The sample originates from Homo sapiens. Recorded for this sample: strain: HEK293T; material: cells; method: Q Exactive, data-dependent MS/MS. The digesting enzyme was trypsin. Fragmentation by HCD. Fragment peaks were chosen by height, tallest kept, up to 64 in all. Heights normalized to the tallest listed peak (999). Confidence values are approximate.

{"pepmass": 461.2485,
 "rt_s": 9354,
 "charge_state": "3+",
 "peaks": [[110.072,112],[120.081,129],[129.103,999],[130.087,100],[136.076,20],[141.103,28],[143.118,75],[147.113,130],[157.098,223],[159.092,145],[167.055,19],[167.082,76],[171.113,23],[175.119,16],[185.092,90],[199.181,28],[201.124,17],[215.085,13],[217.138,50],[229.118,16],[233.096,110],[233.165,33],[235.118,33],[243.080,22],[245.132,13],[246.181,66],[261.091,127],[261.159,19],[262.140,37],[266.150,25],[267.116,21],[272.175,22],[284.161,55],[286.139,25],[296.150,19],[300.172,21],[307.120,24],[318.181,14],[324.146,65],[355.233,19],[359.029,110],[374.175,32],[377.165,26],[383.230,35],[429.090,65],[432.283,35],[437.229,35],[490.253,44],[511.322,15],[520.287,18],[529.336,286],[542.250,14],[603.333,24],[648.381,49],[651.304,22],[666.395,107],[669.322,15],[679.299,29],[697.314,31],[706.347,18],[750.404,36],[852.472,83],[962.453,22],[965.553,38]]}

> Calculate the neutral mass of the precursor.
It is 1380.724 Da, since (m/z − 1.00728) × 3 gives that value.

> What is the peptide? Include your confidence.
GVEMLWHPSVVK - 0.99

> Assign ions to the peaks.
y1 147.113, y2 246.181, y4 432.283, y5 529.336, y6 666.395, y7 852.472, y8 965.553, b2 157.098, b3 286.139, y1-NH3 130.087, y5-H2O 511.322, y6-H2O 648.381, a2 129.103, internal-PS-H2O 167.082, internal-PS 185.092, internal-VE-CO 201.124, internal-ML-CO 217.138, internal-VE 229.118, internal-EM-CO 233.096, internal-HP 235.118, internal-EM-H2O 243.080, internal-ML 245.132, internal-EM 261.091, internal-PSV-H2O 266.150, internal-LW-CO 272.175, internal-PSV 284.161, internal-WH-CO 296.150, internal-LW 300.172, internal-WH 324.146, internal-EML 374.175, internal-PSVV 383.230, internal-LWH 437.229, Imm-H 110.072, Imm-W 159.092

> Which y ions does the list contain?
y1, y2, y4, y5, y6, y7 and y8.

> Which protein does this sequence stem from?
Plakophilin-4 (PKP4, Q99569), residues 817 to 828.

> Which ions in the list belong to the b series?
b2 and b3.

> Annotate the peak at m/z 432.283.
The ion at m/z 432.283 is y4, corresponding to the last 4 residues (SVVK), charge 1+.